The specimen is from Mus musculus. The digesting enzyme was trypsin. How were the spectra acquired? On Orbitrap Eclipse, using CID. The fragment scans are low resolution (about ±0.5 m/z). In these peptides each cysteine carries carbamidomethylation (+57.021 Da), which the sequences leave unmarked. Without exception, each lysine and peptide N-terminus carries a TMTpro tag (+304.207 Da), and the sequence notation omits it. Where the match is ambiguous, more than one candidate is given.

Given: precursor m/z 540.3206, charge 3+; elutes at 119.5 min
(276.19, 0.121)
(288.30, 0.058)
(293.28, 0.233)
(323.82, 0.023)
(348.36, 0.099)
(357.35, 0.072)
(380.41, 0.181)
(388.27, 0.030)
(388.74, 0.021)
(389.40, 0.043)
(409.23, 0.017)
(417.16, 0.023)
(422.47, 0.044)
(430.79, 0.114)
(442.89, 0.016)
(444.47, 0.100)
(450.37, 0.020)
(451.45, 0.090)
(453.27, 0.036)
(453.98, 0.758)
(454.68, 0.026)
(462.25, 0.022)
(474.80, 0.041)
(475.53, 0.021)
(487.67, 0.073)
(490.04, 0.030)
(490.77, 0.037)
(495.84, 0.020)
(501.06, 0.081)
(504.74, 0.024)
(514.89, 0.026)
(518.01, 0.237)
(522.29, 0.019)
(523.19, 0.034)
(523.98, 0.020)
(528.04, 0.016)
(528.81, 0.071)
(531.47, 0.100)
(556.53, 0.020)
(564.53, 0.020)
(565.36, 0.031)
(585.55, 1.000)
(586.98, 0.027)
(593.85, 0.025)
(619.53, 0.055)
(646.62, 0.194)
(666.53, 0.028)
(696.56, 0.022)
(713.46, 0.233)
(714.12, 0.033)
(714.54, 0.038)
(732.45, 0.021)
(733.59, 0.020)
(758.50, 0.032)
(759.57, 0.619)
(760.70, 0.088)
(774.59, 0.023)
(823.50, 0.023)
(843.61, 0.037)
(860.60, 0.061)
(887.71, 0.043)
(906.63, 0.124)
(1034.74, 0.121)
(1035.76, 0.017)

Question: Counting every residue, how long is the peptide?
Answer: 11 amino acid residues.

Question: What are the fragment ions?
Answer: y2 +LR at 288.30; y5 +PAE at 585.55; y5 2+ at 293.28; y6 +Q at 713.46; y6 2+ at 357.35; y7 +F at 860.60; y7 2+ at 430.79; b3 +VLE at 646.62; b4 +L at 759.57; b4 2+ at 380.41; b5 +F at 906.63; b5 2+ at 453.98; b6 +Q at 1034.74; b6 2+ at 518.01; b9 2+ +PAE at 666.53; y6-H2O 2+ at 348.36; b4 M+1 at 760.70; b6 M+1 at 1035.76

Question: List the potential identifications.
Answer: VLELFQPAELR
Match confidence: near certain, 99%

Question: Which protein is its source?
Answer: Hect domain and RLD 3 (Herc3, A6H6S0), residues 921 to 931 (shared; other genes: 1).

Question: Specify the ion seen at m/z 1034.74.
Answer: Assignment for m/z 1034.74: b6, i.e. the first 6 residues (VLELFQ), charge 1+.

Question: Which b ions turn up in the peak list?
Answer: b3, b4, b5, b6 and b9.